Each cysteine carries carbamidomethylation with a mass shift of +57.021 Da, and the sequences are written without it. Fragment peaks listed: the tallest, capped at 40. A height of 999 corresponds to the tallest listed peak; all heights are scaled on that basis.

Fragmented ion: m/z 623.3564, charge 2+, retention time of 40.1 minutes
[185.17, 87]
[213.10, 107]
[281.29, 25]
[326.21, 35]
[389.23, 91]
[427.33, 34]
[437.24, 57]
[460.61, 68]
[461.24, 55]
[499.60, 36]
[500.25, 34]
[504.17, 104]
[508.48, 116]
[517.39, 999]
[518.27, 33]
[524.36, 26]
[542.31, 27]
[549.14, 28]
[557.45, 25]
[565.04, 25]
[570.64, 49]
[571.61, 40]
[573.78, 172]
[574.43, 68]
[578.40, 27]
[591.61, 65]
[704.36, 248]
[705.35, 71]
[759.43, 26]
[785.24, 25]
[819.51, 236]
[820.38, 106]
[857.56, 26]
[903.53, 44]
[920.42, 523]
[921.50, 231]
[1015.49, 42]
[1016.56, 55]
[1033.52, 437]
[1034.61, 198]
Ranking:
1) VIITDSIDNKK (confidence 99%)
Molecular formula: C54H96N14O19; Calculated mass: 1244.6976 Da; Error: +0.5 ppm; Intensity explained: 86%; Backbone bonds with an ion: 7 of 10; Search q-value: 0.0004; Order not fixed by the main ion series: S6-I7, N9-K11
Fragment matches: 389.23 (y3+) | 504.17 (y4+) | 704.36 (y6+) | 819.51 (y7+) | 920.42 (y8+) | 460.61 (y8++) | 1033.52 (y9+) | 517.39 (y9++) | 573.78 (y10++) | 213.10 (b2+) | 326.21 (b3+) | 427.33 (b4+) | 542.31 (b5+) | 857.56 (b8+) | 1015.49 (y9-H2O+) | 1016.56 (y9-NH3+) | 508.48 (y9-H2O++) | 524.36 (b5-H2O+) | 185.17 (a2+) | 705.35 (y6+ isotope) | 820.38 (y7+ isotope) | 921.50 (y8+ isotope) | 1034.61 (y9+ isotope)

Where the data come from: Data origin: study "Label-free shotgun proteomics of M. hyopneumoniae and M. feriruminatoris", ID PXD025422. Species listed for the study: Mesomycoplasma hyopneumoniae 232 and Mycoplasma feriruminatoris. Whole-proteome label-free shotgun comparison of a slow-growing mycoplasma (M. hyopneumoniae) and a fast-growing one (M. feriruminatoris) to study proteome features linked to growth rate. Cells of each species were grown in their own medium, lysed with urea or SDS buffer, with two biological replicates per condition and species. Recorded for this sample: strain: 232; material: cells; medium: Hayflick medium without glucose with 0.5% sodium pyruvate; time: 48 h growth. Enzymatic digestion was performed using trypsin. Setup: LTQ Orbitrap Velos, CID. Expect fragment mass errors of up to 0.5 m/z.